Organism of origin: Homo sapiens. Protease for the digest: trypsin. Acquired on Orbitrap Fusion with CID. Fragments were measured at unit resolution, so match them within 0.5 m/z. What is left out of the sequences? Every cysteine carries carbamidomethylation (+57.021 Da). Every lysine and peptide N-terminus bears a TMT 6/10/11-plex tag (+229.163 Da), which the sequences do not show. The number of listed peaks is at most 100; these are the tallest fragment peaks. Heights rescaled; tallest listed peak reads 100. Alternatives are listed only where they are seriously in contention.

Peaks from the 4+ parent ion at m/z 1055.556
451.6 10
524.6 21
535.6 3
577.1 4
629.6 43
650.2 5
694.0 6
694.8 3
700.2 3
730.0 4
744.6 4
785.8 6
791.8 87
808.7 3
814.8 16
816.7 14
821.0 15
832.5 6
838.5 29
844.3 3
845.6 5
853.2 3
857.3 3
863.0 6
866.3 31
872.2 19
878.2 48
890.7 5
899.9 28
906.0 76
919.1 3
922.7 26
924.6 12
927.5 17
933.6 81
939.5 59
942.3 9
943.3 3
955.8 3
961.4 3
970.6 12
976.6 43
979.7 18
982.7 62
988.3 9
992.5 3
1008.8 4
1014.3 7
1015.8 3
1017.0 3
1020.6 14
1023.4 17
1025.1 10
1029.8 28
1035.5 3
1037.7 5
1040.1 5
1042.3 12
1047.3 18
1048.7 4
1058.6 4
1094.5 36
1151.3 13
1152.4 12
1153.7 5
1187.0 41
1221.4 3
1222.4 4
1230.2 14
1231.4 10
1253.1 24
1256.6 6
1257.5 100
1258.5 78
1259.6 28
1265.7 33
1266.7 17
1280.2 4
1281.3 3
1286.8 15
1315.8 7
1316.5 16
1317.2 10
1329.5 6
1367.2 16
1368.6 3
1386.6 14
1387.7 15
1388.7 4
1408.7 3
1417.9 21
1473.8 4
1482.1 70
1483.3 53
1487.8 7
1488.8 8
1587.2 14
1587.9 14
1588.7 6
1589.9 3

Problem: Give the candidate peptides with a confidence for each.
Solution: VGGTKPAGGDFGEVLNSAANASATTTEPLPEKTQES
Chance of being right: 0.99

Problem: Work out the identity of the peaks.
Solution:
- 451.6: b5++
- 629.6: y9++
- 694.0: y10++
- 744.6: y11++
- 816.7: b13++
- 845.6: y13++
- 866.3: b14++
- 922.7: b15++
- 924.6: y15++
- 970.6: a6 or b16-H2O++
- 979.7: b16++
- 1023.4: b17++
- 1047.3: y7
- 1058.6: b18++
- 1094.5: b19++
- 1151.3: b20++
- 1187.0: b21++
- 1230.2: b22++
- 1253.1: b32+++
- 1257.5: y9
- 1258.5: y9 isotope
- 1265.7: b23++
- 1316.5: b24++
- 1367.2: b25++
- 1386.6: y10
- 1387.7: y25++
- 1482.1: b27++
- 1487.8: y11
- 1488.8: y11 isotope
- 1587.2: b29++

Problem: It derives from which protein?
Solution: Tumor protein D52 (TPD52, P55327), residues 188 to 223.

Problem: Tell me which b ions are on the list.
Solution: b5, b13, b14, b15, b16, b17, b18, b19, b20, b21, b22, b23, b24, b25, b27, b29 and b32.